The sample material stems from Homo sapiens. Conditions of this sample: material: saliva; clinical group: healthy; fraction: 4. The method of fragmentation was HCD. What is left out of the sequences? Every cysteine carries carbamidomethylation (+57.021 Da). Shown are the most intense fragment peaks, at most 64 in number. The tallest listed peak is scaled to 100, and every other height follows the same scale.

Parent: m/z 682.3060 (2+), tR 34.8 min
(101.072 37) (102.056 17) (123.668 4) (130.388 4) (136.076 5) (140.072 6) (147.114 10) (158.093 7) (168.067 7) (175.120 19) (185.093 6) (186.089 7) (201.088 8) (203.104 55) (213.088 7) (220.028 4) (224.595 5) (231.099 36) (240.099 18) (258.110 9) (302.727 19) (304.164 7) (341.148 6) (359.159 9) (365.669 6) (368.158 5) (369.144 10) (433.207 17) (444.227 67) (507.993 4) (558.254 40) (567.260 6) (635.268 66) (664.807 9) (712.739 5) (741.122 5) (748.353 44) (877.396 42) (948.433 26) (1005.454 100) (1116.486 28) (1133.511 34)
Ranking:
1. TEQGAELSN[Deamidated]EER | secure, 99%
Modified residues: deamidation on N9
Precursor mass error: +5.5 ppm
Intensity explained: 78%
Observed mass: 1362.597 Da
Order not fixed by the main ion series: T1-E2, S8-N9
Interpreted peaks: 101.072: imm. Q, 102.056: imm. E, 158.093: y1-NH3, 175.120: y1, 186.089: int(QG), 201.088: int(AE), 203.104: a2, 213.088: b2-H2O, 231.099: b2, 240.099: int(EQ-H2O), 258.110: int(EQ), 304.164: y2, 341.148: b3-H2O, 359.159: b3, 433.207: y3, 558.254: y10-H2O²⁺, 567.260: y10²⁺, 635.268: y5, 748.353: y6, 877.396: y7, 948.433: y8, 1005.454: y9, 1116.486: y10-NH3, 1133.511: y10